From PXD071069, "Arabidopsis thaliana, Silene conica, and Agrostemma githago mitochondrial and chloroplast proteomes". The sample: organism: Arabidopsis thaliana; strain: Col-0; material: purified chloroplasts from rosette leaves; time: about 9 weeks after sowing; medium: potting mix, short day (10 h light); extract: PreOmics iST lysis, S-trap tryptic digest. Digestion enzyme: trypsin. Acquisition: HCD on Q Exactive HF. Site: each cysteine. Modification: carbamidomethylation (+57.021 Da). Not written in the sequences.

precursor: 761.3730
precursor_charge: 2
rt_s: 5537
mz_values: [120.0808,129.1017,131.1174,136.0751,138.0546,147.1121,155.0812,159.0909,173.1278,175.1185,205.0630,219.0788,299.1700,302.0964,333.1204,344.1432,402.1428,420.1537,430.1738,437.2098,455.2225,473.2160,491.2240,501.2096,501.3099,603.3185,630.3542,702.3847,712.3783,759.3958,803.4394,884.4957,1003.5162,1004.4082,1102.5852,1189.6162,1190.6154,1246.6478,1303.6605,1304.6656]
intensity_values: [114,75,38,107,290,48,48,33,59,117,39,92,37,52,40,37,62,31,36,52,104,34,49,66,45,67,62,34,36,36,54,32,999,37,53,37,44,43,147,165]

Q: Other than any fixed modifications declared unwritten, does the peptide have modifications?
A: Yes, list oxidation on M2.

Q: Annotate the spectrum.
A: y1 175.1185, y5 501.3099, y6 630.3542, y7 759.3958, y9 1003.5162, y10 1102.5852, y11 1189.6162, y12 1246.6478, y13 1303.6605, b2 219.0788, b4 333.1204, b5 420.1537, b2-CH4SO 155.0812, b5-H2O 402.1428, b6-CH4SO 455.2225, b6-H2O 501.2096, internal M[Oxidation]G 205.0630, F immonium 120.0808, y11 13C 1190.6154, y13 13C 1304.6656

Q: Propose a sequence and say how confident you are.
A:
1. AM[Oxidation]GGSVPFEEALAAR [confident]

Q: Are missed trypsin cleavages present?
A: The peptide contains none.

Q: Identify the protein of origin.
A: Phosphoserine phosphatase, chloroplastic (PSP, O82796, Arabidopsis thaliana), residues 120 to 134; it is shared, with other genes numbering 1.

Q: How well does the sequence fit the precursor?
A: The m/z should be 761.3719 in theory, so the error is +1.4 ppm.

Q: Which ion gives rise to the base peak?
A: At m/z 1003.5162: y9, corresponding to the last 9 residues (PFEEALAAR), charge 1+.